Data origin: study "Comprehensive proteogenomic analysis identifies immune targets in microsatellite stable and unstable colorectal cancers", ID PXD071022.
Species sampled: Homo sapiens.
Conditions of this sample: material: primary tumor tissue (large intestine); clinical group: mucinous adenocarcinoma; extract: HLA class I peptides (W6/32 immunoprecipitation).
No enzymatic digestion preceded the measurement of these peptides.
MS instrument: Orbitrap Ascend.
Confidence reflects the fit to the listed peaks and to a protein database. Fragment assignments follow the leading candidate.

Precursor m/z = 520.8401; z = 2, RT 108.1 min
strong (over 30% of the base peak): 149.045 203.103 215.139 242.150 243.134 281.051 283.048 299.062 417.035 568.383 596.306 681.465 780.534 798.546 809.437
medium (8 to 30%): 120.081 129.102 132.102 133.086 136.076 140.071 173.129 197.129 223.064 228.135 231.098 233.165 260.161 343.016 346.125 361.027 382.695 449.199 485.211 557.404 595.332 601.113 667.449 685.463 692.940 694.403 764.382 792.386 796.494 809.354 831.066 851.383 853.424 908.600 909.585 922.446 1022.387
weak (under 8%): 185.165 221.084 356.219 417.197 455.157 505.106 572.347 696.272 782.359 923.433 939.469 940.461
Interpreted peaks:
y1 +I	132.102
y5	557.404
y6 +Q	685.463
y7 +I	798.546
b2 +LE	243.134
b3 +I	356.219
b7	796.494
b8 +L	909.585
a2	215.139
Possible identities:
1) LEIQLKALI: 0.99
Mods: none
Theoretical neutral mass: 1039.6641 Da
Mass error: +1.5 ppm
Backbone bonds with an ion: 5 of 8
Protein's organism: Homo sapiens
Observed mass: 1039.666 Da